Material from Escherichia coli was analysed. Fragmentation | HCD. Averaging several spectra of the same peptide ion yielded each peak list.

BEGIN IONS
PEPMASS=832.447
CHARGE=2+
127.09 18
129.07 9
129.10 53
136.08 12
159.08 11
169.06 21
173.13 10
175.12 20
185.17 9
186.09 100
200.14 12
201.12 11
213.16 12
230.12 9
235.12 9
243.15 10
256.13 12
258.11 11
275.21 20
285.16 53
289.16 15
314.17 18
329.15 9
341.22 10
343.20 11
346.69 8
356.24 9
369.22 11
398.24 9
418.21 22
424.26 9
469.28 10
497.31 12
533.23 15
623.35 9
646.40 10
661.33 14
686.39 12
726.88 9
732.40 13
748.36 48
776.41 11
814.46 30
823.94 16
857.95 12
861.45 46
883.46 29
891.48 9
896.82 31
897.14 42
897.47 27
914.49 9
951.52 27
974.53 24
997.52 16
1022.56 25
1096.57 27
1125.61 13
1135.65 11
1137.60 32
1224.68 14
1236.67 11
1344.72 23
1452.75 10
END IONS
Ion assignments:
* 175.12 = y1 +R
* 289.16 = y2 +N
* 814.46 = y7
* 951.52 = y8 +H
* 1022.56 = y9 +A
* 1135.65 = y10 +L
* 732.40 = y13^2 +AEQ
* 201.12 = b2 +SI
* 173.13 = a2
* 823.94 = parent-NH3^2
Likeliest peptide: SIAEQLAHQANLVNR
Confidence in the match: 0.99
Monoisotopic mass: 1662.8802 Da
Share of listed intensity explained: 15%
Residues the ladder does not order: S1-I2, A3-Q5, Q9-V13